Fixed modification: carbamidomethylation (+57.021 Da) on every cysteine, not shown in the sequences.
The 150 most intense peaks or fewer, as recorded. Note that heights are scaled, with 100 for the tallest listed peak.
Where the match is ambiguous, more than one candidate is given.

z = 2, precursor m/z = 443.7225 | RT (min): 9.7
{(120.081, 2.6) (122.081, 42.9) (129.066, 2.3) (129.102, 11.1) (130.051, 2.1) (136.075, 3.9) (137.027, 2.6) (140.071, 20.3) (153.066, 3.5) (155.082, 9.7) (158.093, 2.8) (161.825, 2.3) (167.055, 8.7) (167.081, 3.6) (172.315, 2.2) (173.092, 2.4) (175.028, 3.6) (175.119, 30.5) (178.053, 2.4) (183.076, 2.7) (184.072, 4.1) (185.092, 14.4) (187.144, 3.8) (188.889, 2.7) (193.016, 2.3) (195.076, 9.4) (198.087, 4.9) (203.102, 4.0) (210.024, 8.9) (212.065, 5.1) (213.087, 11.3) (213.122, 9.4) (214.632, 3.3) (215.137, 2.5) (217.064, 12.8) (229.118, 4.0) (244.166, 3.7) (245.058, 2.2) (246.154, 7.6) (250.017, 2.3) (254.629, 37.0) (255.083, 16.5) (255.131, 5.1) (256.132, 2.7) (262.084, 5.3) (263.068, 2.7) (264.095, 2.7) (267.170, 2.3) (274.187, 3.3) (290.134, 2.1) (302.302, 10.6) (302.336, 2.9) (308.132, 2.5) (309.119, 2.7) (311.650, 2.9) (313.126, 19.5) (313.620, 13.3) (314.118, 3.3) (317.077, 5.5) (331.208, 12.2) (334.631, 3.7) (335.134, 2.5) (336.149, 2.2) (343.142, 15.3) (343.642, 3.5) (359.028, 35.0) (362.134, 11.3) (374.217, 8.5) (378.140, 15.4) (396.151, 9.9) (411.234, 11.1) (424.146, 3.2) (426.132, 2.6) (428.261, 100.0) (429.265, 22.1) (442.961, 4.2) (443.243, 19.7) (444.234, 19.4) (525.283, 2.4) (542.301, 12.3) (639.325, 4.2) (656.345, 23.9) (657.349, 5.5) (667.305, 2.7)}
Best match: ETNNPGVR (prob. 99%)
Precursor error: +0.0 ppm | Share of listed intensity explained: 32% | Backbone bonds with an ion: 6 of 7 | From protein: Cyclic GMP-AMP phosphodiesterase SMPDL3A (Smpdl3a, P70158) | Residues: 326-333 | Taxon: Mus musculus | Residues the ladder does not order: E1-T2
Fragment annotation: y1+ at 175.119 | y2+ at 274.187 | y3+ at 331.208 | y4+ at 428.261 | y4++ at 214.632 | y5+ at 542.301 | y6+ at 656.345 | y1-NH3+ at 158.093 | y4-NH3+ at 411.234 | y5-NH3+ at 525.283 | y6-NH3+ at 639.325 | b2-H2O+ at 213.087 | a2+ at 203.102 | y4+ 13C at 429.265 | y6+ 13C at 657.349

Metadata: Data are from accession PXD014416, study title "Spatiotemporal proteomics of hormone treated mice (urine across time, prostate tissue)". Species of origin: Mus musculus. Sample details: material: urine; treatment: untreated (before hormone pellet); time: 0 weeks. Digestion enzyme: trypsin. Fragmentation was carried out by HCD, with Q Exactive as the instrument.